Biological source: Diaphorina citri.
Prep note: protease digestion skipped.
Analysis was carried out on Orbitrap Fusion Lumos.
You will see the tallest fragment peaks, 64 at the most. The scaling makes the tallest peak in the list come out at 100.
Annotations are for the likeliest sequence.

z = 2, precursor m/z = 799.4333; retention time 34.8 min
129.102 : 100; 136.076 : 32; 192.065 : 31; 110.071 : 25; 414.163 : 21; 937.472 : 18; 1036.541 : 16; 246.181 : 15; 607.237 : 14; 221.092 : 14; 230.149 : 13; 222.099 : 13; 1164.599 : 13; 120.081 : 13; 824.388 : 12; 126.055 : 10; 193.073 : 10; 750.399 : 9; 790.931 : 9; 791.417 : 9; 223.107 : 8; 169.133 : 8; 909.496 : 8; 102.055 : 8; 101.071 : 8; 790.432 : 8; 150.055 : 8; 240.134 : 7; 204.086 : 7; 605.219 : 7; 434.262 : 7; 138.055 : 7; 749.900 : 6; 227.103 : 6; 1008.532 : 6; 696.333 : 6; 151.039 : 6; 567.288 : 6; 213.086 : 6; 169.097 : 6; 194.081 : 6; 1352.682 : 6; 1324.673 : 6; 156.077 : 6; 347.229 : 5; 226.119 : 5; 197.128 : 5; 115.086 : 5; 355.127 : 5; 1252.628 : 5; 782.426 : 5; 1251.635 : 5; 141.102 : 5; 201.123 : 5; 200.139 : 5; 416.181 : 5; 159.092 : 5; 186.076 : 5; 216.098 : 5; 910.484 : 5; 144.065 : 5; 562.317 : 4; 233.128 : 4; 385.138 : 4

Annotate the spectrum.
937.47	b8
1036.54	b9
246.18	y2
1164.60	b10
824.39	b7
790.93	parent-H2O 2+ M+1
102.06	E immonium
101.07	Q immonium
790.43	parent-H2O 2+
434.26	y4
696.33	b6
567.29	b5
1352.68	b12
347.23	y3
1252.63	b11 M+1
1251.64	b11
562.32	y5

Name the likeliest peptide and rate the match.
#1 [-17.0265]-QRAVEEQIVQSTKV [0.99]

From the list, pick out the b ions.
b5, b6, b7, b8, b9, b10, b11 and b12.

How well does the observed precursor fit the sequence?
The m/z calculates to 799.4308, so the error is +3.1 ppm.

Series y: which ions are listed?
y2, y3, y4 and y5.

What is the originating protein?
Aspartate, glycine, lysine and serine-rich protein (LOC103512488, A0A3Q0IZR5), residues 594 to 607.